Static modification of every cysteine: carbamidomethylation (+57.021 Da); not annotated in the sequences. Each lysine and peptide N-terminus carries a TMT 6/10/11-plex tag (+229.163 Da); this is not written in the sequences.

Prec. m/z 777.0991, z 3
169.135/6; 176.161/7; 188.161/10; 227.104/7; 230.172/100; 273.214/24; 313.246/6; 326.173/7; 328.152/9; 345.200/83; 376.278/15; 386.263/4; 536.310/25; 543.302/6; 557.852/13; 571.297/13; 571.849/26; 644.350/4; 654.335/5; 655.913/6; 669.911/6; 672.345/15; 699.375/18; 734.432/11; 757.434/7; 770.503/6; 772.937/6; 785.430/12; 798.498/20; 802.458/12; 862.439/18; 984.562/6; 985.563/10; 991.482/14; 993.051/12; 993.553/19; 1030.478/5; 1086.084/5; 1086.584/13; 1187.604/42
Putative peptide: DPETLKPVEYYCK
How sure: 99%
Modifications: only the fixed ones | Theoretical neutral mass: 2328.2644 Da | Taxon: Desulfitobacterium hafniense | Precursor neutral mass: 2328.275 Da | Order not fixed by the main ion series: P2-E3, P7-V8
Annotation:
169.135/6 = ?; 176.161/7 = ?; 188.161/10 = ?; 227.104/7 = int PE; 230.172/100 = tag ion; 273.214/24 = ?; 313.246/6 = ?; 326.173/7 = int PVE; 328.152/9 = int PET; 345.200/83 = b1; 376.278/15 = y1; 386.263/4 = ?; 536.310/25 = y2; 543.302/6 = a3; 557.852/13 = ?; 571.297/13 = b3; 571.849/26 = b6++; 644.350/4 = a4; 654.335/5 = b4-H2O; 655.913/6 = ?; 669.911/6 = b8++; 672.345/15 = b4; 699.375/18 = y3; 734.432/11 = b9++; 757.434/7 = a5; 770.503/6 = ?; 772.937/6 = y8++; 785.430/12 = b5; 798.498/20 = int PETLK; 802.458/12 = ?; 862.439/18 = y4; 984.562/6 = ?; 985.563/10 = ?; 991.482/14 = y5; 993.051/12 = y12++; 993.553/19 = y12++ isotope; 1030.478/5 = ?; 1086.084/5 = ?; 1086.584/13 = ?; 1187.604/42 = y7

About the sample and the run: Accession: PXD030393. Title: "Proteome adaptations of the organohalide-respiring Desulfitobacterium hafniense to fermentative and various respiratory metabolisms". Organism: Desulfitobacterium hafniense DCB-2. Sample conditions: strain: DCB-2; material: cells; extract: OFF-Gel peptide fraction; fraction: 02. Cleaved with trypsin. Peptides were fragmented with HCD and the spectra were recorded on Orbitrap Fusion Lumos.